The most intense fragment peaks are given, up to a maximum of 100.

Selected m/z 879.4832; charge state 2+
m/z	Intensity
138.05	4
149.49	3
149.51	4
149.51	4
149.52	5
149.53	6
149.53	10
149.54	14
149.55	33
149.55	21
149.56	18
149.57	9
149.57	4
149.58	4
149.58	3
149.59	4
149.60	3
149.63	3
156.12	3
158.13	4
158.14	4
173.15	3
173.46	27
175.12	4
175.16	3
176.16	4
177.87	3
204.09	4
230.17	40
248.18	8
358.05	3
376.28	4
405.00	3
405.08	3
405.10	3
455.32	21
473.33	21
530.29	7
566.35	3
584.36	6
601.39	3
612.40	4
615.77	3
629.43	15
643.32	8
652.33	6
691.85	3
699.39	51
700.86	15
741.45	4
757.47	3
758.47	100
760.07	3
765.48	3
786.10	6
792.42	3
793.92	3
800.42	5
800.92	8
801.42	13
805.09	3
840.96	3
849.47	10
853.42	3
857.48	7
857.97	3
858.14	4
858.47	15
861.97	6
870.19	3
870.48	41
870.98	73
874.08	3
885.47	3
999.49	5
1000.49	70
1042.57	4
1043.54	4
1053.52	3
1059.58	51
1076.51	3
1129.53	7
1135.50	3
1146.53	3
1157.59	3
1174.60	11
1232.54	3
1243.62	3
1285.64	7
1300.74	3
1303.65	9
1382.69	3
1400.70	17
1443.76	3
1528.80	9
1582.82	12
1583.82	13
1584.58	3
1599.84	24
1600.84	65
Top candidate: K(tmt)PEDWDERPK(tmt) - highly likely, 95%
Modified residues: a TMT 6/10/11-plex tag on K1 and a TMT 6/10/11-plex tag on K10; Formula: C73[13C]8H126N18[15N]2O23; Explained intensity: 55%; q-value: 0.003; Protein's organism: Homo sapiens; Observed mass: 1756.952 Da; Order not shown by the fragments: none
Identified fragments:
376.28 → y1
473.33 → y2
629.43 → y3
758.47 → y4
1059.58 → y6
530.29 → y6 2+
1174.60 → y7
1303.65 → y8
652.33 → y8 2+
1400.70 → y9
700.86 → y9 2+
455.32 → b2
584.36 → b3
699.39 → b4
885.47 → b5
1000.49 → b6
1129.53 → b7
1285.64 → b8
643.32 → b8 2+
1382.69 → b9
691.85 → b9 2+
612.40 → y3-NH3
741.45 → y4-NH3
1157.59 → y7-NH3
566.35 → b3-H2O
857.48 → a5
870.48 → precursor-H2O 2+
870.98 → precursor-NH3 2+
230.17 → whole tag

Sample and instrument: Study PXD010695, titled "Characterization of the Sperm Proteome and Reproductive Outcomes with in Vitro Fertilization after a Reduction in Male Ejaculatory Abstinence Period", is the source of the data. Organism(s): Homo sapiens. The sample: material: sperm from semen; clinical group: normal. For digestion, trypsin was used. Instrument and fragmentation method: Orbitrap Fusion, HCD.